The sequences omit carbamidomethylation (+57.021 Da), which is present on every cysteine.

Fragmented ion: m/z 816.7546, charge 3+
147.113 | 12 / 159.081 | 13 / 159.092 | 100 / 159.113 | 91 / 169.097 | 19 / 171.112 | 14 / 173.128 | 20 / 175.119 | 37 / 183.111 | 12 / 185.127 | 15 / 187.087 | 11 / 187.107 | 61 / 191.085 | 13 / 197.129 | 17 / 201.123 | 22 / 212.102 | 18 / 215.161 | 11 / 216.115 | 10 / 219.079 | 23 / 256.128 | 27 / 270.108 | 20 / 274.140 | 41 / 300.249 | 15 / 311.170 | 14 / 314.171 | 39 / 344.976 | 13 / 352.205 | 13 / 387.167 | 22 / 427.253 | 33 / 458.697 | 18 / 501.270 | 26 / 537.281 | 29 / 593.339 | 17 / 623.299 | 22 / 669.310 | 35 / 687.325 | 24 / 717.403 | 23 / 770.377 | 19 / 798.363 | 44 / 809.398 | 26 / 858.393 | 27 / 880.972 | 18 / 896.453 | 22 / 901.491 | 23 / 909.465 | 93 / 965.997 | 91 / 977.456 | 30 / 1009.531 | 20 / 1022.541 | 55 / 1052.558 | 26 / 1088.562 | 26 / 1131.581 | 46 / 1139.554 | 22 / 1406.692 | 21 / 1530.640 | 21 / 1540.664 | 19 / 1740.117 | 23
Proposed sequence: SVSMLLGETVRHELSSELGFTR
Conf.: 90%
Error: -2.4 ppm
Intensity explained: 40%
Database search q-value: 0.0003
Source protein: Sulfate adenylyltransferase (MET3, A0A175WGJ7)
Protein positions: 427-448
Ion assignments:
ion	m/z
y16^2	909.465
y17^2	965.997
a2	159.113
b2	187.107
y18^2	1022.541
y20^2	1131.581
b3	274.140
y1	175.119
b3-H2O	256.128
b4-H2O	387.167
y8	896.453
y9	1009.531
b2-H2O	169.097
y5	593.339

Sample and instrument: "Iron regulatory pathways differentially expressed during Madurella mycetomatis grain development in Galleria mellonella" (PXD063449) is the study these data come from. Source species: Madurella mycetomatis. Experimental condition: strain: MM55; material: mycelia; treatment: iron limitation; time: 7 days; medium: iron-deplete yeast nitrogen base with glucose and glutamine, pH 6.5; extract: SDS lysate, FASP tryptic digest. Protein cleavage by trypsin. The measurements used Q Exactive as the mass spectrometer and HCD for fragmentation.